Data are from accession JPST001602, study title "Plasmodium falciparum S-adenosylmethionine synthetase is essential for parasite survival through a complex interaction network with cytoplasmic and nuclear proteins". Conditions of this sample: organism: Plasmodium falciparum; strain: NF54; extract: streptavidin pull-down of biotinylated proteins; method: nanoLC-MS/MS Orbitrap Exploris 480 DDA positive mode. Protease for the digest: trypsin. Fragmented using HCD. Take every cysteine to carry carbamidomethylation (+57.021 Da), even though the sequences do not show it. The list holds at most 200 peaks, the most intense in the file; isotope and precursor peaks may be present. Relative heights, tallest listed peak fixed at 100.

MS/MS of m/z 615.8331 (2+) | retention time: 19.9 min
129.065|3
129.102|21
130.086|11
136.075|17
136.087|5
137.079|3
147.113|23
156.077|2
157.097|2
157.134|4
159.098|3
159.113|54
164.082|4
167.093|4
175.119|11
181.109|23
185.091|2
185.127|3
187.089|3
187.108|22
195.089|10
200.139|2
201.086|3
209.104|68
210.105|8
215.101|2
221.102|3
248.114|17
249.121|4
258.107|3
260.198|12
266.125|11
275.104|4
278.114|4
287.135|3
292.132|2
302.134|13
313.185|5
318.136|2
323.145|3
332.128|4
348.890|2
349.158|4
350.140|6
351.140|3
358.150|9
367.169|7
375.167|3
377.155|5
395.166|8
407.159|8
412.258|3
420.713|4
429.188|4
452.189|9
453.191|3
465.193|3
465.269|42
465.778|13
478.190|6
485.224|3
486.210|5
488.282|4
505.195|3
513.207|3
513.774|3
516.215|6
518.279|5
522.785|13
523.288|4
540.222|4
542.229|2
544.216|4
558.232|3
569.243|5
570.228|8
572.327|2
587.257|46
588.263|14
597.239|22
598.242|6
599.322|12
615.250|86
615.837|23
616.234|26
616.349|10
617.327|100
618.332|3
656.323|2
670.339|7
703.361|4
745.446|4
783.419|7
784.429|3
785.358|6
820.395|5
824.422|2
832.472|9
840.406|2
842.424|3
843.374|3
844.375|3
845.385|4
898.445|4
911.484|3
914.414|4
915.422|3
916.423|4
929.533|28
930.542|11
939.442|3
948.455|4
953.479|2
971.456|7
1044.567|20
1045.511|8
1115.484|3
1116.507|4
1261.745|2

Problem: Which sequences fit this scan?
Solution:
1. SVDPSKVEEIK: confident

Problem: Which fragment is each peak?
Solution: {"129.10": "y1-H2O", "130.09": "y1-NH3", "147.11": "y1", "159.11": "a2", "187.11": "b2", "260.20": "y2", "302.13": "b3", "313.19": "internal PSK", "412.26": "internal PSKV", "465.27": "y8++", "486.21": "b5", "513.77": "y9-H2O++", "518.28": "y4", "522.79": "y9++", "523.29": "y9++ M+1", "572.33": "y10++", "615.84": "prec++", "670.34": "internal PSKVEE", "745.45": "y6", "824.42": "b8-H2O", "832.47": "y7", "842.42": "b8", "929.53": "y8", "930.54": "y8 M+1", "971.46": "b9", "1044.57": "y9"}